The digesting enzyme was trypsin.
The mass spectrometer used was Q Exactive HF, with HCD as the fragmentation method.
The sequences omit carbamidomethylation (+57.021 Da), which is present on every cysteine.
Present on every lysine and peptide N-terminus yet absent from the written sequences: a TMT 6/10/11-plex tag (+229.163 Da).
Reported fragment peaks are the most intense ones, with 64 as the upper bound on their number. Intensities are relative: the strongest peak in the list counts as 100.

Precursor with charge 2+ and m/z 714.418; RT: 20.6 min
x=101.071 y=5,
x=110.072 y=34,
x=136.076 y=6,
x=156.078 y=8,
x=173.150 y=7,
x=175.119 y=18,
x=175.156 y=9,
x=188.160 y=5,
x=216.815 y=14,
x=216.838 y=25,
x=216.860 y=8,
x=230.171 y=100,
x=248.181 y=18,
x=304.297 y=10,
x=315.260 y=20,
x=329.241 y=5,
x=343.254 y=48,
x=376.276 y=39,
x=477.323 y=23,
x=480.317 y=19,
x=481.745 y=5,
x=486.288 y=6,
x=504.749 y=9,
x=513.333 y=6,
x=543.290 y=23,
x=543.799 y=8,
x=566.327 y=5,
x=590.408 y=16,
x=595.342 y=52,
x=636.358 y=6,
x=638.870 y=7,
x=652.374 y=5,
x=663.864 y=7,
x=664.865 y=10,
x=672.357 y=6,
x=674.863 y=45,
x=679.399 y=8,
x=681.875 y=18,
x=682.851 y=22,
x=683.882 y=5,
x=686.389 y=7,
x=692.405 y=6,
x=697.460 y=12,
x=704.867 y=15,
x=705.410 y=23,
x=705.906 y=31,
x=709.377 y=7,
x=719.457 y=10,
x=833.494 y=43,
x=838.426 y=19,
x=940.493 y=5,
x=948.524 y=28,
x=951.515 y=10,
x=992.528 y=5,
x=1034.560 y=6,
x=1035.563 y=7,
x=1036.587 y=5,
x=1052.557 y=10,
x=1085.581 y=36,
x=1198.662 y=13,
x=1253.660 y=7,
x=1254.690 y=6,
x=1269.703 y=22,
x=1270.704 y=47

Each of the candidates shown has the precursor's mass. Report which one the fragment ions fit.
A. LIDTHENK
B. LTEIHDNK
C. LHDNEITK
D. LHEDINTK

C
b and y ions matched to peaks: 5 for A, 5 for B, 15 for C and 9 for D.

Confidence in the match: very high, 99%
Fragment ions:
m/z 230.171: intact tag
m/z 595.342: b3
m/z 343.254: b1
m/z 833.494: y5
m/z 376.276: y1
m/z 1085.581: y7
m/z 110.072: immonium H
m/z 705.906: parent-NH3(2+)
m/z 948.524: y6
m/z 477.323: y2
m/z 705.410: parent-H2O(2+)
m/z 543.290: y7(2+)
m/z 315.260: a1
m/z 480.317: b2
m/z 838.426: b5
m/z 590.408: y3
m/z 951.515: b6
m/z 1052.557: b7
m/z 719.457: y4
m/z 709.377: b4